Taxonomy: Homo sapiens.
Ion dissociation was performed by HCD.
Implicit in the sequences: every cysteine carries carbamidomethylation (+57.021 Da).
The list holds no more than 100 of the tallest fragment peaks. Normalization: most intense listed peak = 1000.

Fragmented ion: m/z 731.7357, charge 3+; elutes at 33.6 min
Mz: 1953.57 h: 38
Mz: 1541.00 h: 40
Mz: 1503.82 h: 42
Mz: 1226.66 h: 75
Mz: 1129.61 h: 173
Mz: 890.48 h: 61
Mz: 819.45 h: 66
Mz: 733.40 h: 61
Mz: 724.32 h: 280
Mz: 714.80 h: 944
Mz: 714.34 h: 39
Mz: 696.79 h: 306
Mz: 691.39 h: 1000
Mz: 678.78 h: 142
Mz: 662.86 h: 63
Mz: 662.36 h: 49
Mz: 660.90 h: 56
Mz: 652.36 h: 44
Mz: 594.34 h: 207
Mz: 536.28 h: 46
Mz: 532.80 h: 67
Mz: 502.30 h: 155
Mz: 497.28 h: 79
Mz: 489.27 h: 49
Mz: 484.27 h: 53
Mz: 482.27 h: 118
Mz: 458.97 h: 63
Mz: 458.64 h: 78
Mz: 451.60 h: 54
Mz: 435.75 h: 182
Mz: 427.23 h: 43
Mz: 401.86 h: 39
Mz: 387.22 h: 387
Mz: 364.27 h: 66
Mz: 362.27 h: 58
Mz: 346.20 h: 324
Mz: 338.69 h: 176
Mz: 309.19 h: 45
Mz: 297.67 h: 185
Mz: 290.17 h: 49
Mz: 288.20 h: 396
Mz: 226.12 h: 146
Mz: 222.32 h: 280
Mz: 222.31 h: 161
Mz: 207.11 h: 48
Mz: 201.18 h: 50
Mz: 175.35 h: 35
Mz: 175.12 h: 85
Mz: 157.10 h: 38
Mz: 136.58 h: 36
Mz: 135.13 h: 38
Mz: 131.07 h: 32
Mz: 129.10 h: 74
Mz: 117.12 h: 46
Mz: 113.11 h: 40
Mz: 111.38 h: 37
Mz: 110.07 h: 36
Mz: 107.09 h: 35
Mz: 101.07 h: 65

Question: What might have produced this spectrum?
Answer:
1) KQPQPPPPPPPAAAQPPPGAPR | 0.99

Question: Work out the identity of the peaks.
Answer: 101.07 immonium Q; 175.12 y1; 226.12 int QP; 290.17 b5^2; 297.67 y6^2; 338.69 b6^2; 346.20 y7^2; 387.22 b7^2; 427.23 b8-NH3^2; 435.75 b8^2; 482.27 b4; 484.27 b9^2; 497.28 y5; 532.80 b10^2; 536.28 int PPAAAQ; 594.34 y6; 652.36 b13^2; 662.36 y14^2; 662.86 y14^2+i; 691.39 y7; 819.45 y8; 890.48 y9; 1129.61 y12; 1226.66 y13

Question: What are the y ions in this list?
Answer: y1, y5, y6, y7, y8, y9, y12, y13 and y14.

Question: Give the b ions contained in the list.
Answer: b4, b5, b6, b7, b8, b9, b10 and b13.

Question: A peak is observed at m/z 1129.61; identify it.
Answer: The ion y12 gives the peak at m/z 1129.61; it corresponds to the last 12 residues (PAAAQPPPGAPR), charge 1+.